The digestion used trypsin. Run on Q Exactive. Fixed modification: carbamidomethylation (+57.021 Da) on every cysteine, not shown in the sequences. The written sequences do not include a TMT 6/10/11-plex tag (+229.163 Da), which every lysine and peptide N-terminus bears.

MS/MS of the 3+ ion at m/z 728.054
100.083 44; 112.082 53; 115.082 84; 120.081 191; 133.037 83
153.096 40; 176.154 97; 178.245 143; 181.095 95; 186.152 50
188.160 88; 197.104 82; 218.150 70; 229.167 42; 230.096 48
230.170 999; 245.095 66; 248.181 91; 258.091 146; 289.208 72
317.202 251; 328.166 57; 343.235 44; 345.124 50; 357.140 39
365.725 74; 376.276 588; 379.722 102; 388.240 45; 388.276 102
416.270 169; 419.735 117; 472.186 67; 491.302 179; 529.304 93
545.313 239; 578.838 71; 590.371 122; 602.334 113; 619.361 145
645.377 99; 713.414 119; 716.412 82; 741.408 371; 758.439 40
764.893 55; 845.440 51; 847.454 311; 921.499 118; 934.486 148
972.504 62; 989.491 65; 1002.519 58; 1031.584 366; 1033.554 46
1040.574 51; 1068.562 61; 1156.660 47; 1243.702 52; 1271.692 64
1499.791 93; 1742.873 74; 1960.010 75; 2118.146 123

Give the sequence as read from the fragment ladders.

The precursor at m/z 728.054, charge 3+, has a neutral mass of 2181.140 Da.

From a start of water plus a proton (19.018), the y ions read from the C-terminal end:
y1 376.276: +357.258 = K(+229.16)
y2 491.302: +115.026 = D
y3 590.371: +99.069 = V
y5 847.454: +257.083 = a mass that would fit C(+57.02) + P, or E + Q
y6 934.486: +87.032 = S
y7 1033.554: +99.068 = V
Taking the last y ion from MH+ leaves 1148.59 = an unassigned stretch

b ions, from the N-terminus, starting at a proton (1.007):
b1 317.202: +316.195 = S with the terminal +229.16
b2 416.270: +99.068 = V
b3 545.313: +129.043 = E
b4 602.334: +57.021 = G
b5 758.439: +156.105 = R
b7 1002.519: +244.080 = a mass that would fit D + E, or M(+15.99) + P

From b 1002.519, y 1033.554 and the neutral mass: 147.08 = F

The steps fix SVEGR{244.080}FVS{257.083}VDK, where a mass stands for residues that they leave open.

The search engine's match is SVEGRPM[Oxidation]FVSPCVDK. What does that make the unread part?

244.080 Da is PM[Oxidation], whose residues add up to 244.088.
257.083 Da is PC[Carbamidomethyl], whose residues add up to 257.083.
Total: 2181.133 Da calculated, 2181.140 Da from the precursor.

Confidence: 99%
Peak labels:
| m/z | ion |
|---|---|
| 120.081 | imm(F) |
| 230.096 | internal-PC-CO |
| 230.170 | cleaved tag |
| 245.095 | internal-PM[Oxidation] |
| 258.091 | internal-PC |
| 289.208 | a1+ |
| 317.202 | b1+ |
| 345.124 | internal-SPC |
| 376.276 | y1+ |
| 379.722 | b5++ |
| 388.276 | a2+ |
| 416.270 | b2+ |
| 419.735 | b6-NH3++ |
| 472.186 | internal-PCVD |
| 491.302 | y2+ |
| 545.313 | b3+ |
| 590.371 | y3+ |
| 602.334 | b4+ |
| 741.408 | b5-NH3+ |
| 758.439 | b5+ |
| 847.454 | y5+ |
| 934.486 | y6+ |
| 1002.519 | b7+ |
| 1033.554 | y7+ |
| 1271.692 | b10-CH4SO+ |
| 1742.873 | b14-CH4SO+ |